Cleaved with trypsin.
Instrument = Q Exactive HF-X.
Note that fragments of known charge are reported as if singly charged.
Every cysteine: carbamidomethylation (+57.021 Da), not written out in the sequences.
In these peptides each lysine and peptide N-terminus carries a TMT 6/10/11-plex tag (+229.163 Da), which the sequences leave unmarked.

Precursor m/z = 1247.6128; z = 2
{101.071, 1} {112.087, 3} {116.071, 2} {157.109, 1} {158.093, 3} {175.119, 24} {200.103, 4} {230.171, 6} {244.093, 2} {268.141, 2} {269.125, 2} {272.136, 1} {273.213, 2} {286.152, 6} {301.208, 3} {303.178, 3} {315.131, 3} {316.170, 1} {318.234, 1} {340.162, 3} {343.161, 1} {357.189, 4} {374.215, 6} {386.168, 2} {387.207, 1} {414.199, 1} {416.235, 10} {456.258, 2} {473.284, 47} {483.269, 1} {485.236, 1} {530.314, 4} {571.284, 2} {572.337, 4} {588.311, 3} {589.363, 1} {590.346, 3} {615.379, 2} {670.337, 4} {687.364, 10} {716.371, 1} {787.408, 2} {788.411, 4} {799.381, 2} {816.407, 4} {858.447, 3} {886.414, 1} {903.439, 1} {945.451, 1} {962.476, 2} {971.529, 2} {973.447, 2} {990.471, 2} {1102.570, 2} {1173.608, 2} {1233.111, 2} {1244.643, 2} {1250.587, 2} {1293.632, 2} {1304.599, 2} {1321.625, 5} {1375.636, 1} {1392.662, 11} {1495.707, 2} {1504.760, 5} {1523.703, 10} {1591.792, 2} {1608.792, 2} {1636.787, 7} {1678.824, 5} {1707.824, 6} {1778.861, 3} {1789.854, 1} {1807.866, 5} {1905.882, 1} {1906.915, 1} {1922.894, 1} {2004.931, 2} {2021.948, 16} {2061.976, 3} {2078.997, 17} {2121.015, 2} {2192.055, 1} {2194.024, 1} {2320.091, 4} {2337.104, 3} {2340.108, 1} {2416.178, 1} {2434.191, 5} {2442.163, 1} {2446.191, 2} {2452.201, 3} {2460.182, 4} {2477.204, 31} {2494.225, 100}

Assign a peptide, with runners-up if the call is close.
ADRDESSPYAAMLAAQDVAQR
P(correct): 0.99
Other possibilities: none in contention

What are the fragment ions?
parent 2494.23; y4 473.28; y1 175.12; y19 2079.00; b17 2021.95; b11 1392.66; b2 416.24; b4 687.36; b12 1523.70; b13 1636.79; b14 1707.82; y2-NH3 286.15; y3 374.22; tag ion 230.17; y16 1678.82; y14 1504.76; b10 1321.63; y17 1807.87; b5 816.41; b4-NH3 670.34; y3-NH3 357.19; a5 788.41; b3 572.34; internal-AQ 200.10; b15 1778.86; y5 588.31; y8 858.45; imm(R-NH3) 112.09; b1 301.21; y2 303.18; y1-NH3 158.09; internal-AQD 315.13; y19-NH3 2061.98; b7-NH3 973.45; a7 962.48; y11 1173.61; a10 1293.63; b9 1250.59; b10-NH3 1304.60; y15 1591.79; b7 990.47; b17-NH3 2004.93; y9 971.53; b5-NH3 799.38; y10 1102.57; a12 1495.71; a13 1608.79; y7 787.41; internal-AAQD 386.17; y5-NH3 571.28; a1 273.21; y4-NH3 456.26; y12 1244.64; internal-QD 244.09; b18 2121.02; b6-NH3 886.41; imm(Q) 101.07; y18 1922.89; y6 716.37; b19 2192.06; internal-AQDV 414.20; internal-QDV 343.16; y1-H2O 157.11; y17-H2O 1789.85; b11-NH3 1375.64; b16-NH3(2+) 945.45; b16 1906.92; internal-AML 316.17; internal-DR 272.14; b6 903.44; y20 2194.02; internal-AAML 387.21; y18-NH3 1905.88

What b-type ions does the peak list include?
b1, b2, b3, b4, b5, b6, b7, b9, b10, b11, b12, b13, b14, b15, b16, b17, b18 and b19.